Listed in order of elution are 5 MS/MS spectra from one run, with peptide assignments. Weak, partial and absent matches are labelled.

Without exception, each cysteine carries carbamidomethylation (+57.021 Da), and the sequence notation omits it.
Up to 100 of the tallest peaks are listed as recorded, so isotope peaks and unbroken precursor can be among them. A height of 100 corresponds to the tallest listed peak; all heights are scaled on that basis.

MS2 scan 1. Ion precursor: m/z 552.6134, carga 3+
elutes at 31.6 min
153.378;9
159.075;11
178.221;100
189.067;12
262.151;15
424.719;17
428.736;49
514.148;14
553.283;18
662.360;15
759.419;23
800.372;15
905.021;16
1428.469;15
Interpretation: GEPHHELPPGSTK[GG]R
Match confidence: tentative
Annotation: [(662.360, "y5"), (759.419, "y6"), (428.736, "y7++"), (800.372, "b7"), (159.075, "a2")]

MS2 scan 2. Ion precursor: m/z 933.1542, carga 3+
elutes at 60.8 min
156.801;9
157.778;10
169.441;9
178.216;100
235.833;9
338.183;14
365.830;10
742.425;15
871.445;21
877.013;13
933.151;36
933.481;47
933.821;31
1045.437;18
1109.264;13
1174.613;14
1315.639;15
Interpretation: SVHKVEPITK[GG]HIGLVYSGMGPDYR
Match confidence: doubtful
Lower-ranked matches: SVHK[GG]VEPITKHIGLVYSGMGPDYR (doubtful)
Annotation (first sequence): [(338.183, "y2"), (1045.437, "y9"), (742.425, "b12++"), (877.013, "b15++"), (933.151, "parent+++"), (933.481, "parent+++ isotope"), (933.821, "parent+++ 2nd isotope")]

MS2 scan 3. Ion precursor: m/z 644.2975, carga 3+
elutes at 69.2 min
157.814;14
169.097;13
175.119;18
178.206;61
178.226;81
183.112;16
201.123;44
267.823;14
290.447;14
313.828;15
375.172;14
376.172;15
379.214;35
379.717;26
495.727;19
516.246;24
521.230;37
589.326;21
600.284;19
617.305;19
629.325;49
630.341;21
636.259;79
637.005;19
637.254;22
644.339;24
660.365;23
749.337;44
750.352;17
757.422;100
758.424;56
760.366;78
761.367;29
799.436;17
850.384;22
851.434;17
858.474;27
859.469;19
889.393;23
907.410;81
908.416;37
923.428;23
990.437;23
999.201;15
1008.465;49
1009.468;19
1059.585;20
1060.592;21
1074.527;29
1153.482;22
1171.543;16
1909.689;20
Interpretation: K[GG]GTDIMYTGTLDCWR
Match confidence: confident
Annotation: [(175.119, "y1"), (521.230, "y3"), (636.259, "y4"), (749.337, "y5"), (375.172, "y5++"), (850.384, "y6"), (907.410, "y7"), (1008.465, "y8"), (1171.543, "y9"), (516.246, "b4"), (629.325, "b5"), (760.366, "b6"), (923.428, "b7"), (889.393, "y7-H2O"), (990.437, "y8-H2O"), (495.727, "y8-H2O++"), (761.367, "b6 isotope"), (908.416, "y7 isotope"), (1009.468, "y8 isotope")]

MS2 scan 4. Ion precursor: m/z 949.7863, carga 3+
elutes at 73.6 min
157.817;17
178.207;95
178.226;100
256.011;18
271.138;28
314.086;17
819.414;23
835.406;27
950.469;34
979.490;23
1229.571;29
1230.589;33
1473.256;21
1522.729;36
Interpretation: FK[GG]PAYNPYTEPSMEVFSYHQGLK
Match confidence: tentative
Annotation: [(979.490, "y8"), (1522.729, "y13"), (1229.571, "y21++"), (835.406, "b6"), (271.138, "b4-NH3++")]

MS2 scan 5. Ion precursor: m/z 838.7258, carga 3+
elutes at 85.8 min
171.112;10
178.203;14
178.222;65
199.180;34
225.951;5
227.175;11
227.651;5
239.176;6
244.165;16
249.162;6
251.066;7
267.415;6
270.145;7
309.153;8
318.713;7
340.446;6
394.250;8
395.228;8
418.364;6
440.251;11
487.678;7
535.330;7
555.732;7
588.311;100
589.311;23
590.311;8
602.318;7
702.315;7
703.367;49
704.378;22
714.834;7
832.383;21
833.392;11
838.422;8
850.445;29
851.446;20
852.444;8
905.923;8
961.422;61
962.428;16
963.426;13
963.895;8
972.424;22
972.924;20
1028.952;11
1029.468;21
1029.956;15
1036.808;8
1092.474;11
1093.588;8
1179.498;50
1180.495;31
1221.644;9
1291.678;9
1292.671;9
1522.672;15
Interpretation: GLSSLLCNFTK[GG]SMEEDPQTSR
Match confidence: fairly confident
Annotation: [(588.311, "y5"), (832.383, "y7"), (961.422, "y8"), (1092.474, "y9"), (1179.498, "y10"), (1522.672, "y12"), (972.424, "y15++"), (1028.952, "y16++"), (171.112, "b2"), (702.315, "y11-H2O++"), (963.895, "y15-NH3++"), (440.251, "b5-H2O"), (199.180, "int(LL-CO)"), (227.175, "int(LL)"), (589.311, "y5 isotope"), (590.311, "y5 2nd isotope"), (833.392, "y7 isotope"), (962.428, "y8 isotope"), (963.426, "y8 2nd isotope"), (972.924, "y15++ isotope"), (1180.495, "y10 isotope")]

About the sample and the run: Material from Homo sapiens was analysed. Digestion was done with trypsin. Run on Orbitrap Fusion Lumos, fragmented with HCD.